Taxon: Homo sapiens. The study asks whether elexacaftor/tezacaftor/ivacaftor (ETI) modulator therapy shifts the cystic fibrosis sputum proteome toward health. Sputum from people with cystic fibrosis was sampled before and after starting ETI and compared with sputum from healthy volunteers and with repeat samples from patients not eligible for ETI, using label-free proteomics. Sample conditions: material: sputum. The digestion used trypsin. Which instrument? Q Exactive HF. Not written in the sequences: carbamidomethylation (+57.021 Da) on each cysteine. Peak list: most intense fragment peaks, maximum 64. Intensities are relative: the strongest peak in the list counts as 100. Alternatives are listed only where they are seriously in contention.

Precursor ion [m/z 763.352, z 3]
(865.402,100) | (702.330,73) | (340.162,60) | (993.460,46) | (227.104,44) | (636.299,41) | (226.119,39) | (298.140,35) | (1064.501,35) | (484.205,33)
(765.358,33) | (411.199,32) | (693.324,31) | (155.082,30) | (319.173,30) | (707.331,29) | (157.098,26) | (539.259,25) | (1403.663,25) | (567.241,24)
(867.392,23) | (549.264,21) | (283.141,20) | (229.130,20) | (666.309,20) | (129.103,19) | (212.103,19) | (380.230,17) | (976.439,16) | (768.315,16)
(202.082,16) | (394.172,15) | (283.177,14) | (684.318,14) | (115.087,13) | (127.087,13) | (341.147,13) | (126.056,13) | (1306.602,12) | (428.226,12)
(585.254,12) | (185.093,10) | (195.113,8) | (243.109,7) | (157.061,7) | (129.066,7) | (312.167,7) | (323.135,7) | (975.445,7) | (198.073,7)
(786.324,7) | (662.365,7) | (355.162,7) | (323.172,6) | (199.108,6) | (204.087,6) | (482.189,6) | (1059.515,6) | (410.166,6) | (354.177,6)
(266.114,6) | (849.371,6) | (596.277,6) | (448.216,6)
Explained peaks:
y3	319.17
y4	448.22
y5	549.26
y6	636.30
y7	707.33
y9	865.40
y10	993.46
y11	1064.50
y14	1306.60
y15	1403.66
y15(2+)	702.33
b2	202.08
b8	786.32
y10-H2O	975.45
y10-NH3	976.44
y15-H2O(2+)	693.32
b4-H2O	410.17
b5-NH3	482.19
b8-H2O	768.32
b9-H2O	867.39
internal PG-CO	127.09
internal AG	129.07
internal PG	155.08
internal PE-CO	199.11
internal NP	212.10
internal PE	227.10
internal GGQ	243.11
internal PEA	298.14
internal NPE-H2O	323.14
internal PGGQ	340.16
internal NPE	341.15
internal PEAG	355.16
internal PGGQA	411.20
internal PEAGE	484.21
internal PGGQAQ	539.26
internal PEAGET	585.25
Rank 1: SNPEAGETVPGGQAQTGASTESGR
Estimated probability: 99%
Close rivals: none
Modified residues: none; Molecular formula: C90H146N30O40; Theoretical neutral mass: 2287.0313 Da; Matched intensity: 70%; Backbone bonds with an ion: 12 of 23; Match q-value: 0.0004; From protein: Cornulin (CRNN, Q9UBG3); Residues: 391-414; Precursor neutral mass: 2287.034 Da; Residues the ladder does not order: S1-N2, P3-T8, G11-Q13, T16-G17, S22-R24